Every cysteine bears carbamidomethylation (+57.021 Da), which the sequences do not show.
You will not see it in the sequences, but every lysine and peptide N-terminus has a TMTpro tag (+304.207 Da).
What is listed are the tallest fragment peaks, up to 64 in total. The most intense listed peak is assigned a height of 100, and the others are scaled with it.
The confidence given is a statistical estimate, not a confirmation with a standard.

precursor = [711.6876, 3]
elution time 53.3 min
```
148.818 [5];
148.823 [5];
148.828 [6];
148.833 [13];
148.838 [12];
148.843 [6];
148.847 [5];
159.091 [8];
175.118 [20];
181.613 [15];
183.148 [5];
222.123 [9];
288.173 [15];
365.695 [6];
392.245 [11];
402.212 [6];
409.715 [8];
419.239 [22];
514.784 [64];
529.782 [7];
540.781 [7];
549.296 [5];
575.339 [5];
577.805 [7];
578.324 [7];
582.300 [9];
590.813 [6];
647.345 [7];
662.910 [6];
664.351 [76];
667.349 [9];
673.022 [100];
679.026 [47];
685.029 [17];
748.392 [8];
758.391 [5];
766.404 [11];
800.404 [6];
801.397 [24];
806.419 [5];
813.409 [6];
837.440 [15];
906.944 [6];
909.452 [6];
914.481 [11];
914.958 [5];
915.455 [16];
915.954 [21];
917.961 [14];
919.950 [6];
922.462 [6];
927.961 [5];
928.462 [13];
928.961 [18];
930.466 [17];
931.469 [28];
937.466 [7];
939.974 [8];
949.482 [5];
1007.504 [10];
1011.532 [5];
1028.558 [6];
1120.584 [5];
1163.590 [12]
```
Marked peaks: 175.118 [y1 +R], 419.239 [y3 +PF], 575.339 [y4 +R], 288.173 [y4++], 409.715 [y7++ +GGE], 1028.558 [y9 +PL], 514.784 [y9++], 392.245 [b1 +S], 578.324 [b2 +W], 766.404 [b4 +ST], 837.440 [b5 +A], 402.212 [y3-NH3], 801.397 [y7-NH3], 914.481 [y8-NH3], 1011.532 [y9-NH3], 549.296 [y10-H3PO4++], 647.345 [b3-H2O], 748.392 [b4-H2O], 1007.504 [b7-H3PO4], 679.026 [prec-H3PO4+++], 159.091 [imm W]
Putative peptide: SWSTATS(ph)PLGGERPFR (confident)
Mods: phosphorylation on S7; Error: +1.6 ppm; Intensity explained: 36%; Bond coverage: 9 of 15; Protein: LIM and calponin homology domains-containing protein 1 (LIMCH1, Q9UPQ0); Protein positions: 297-312; Organism: Homo sapiens; Measured neutral mass: 2132.041 Da; Order taken from the database: S3-T4, T6-S7, P8-L9, G10-E12, P14-F15

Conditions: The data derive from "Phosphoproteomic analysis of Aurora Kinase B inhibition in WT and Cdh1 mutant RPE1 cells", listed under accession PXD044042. The sample was prepared from Homo sapiens. Sample conditions: strain: RPE1; material: cells; tmt mix: wild type and Cdh1 mutant, barasertib and untreated. Proteins were digested with trypsin. Mass spectrometer Orbitrap Eclipse, fragmentation HCD.